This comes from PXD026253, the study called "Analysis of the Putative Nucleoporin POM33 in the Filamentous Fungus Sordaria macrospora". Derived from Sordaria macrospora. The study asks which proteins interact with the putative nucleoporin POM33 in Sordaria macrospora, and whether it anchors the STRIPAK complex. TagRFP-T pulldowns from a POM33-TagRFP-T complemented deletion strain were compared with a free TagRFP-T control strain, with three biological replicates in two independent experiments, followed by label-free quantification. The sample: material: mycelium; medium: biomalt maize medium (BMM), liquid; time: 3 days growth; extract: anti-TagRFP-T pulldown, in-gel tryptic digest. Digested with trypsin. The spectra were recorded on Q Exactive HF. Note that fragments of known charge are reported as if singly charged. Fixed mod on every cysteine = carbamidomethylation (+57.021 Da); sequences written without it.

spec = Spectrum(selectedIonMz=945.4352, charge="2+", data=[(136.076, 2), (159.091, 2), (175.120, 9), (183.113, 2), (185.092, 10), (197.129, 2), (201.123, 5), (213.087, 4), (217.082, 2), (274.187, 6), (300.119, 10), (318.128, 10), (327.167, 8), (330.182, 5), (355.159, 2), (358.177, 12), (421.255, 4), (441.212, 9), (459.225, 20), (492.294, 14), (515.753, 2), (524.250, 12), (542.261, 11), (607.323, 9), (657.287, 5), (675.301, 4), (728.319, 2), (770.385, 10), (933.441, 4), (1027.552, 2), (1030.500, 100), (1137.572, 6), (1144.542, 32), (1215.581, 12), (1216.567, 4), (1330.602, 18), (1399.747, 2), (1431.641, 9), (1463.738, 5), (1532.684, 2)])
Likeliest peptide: (-17.03)-QFVTTDANPYYDAFVR
P(correct): 0.99
Not ruled out: n/a
Theoretical neutral mass: 1888.8632 Da; Error: -3.9 ppm; Bond coverage: 13 of 15; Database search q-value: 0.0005; Species: Sordaria macrospora; Order not shown by the fragments: Q1-V3
Ions assigned: y1 (175.120); y2 (274.187); y3 (421.255); y4 (492.294); y5 (607.323); y6 (770.385); y7 (933.441); y8 (1030.500); y8++ (515.753); y9 (1144.542); y10 (1215.581); y11 (1330.602); y12 (1431.641); y13 (1532.684); b3 (358.177); b4 (459.225); b6 (675.301); b4-H2O (441.212); b5-H2O (542.261); b6-H2O (657.287); b7-H2O (728.319); a3 (330.182); int. VT-H2O (183.113); int. VT (201.123); int. TD (217.082); int. TTD-H2O (300.119); int. TTD (318.128); Y immonium (136.076)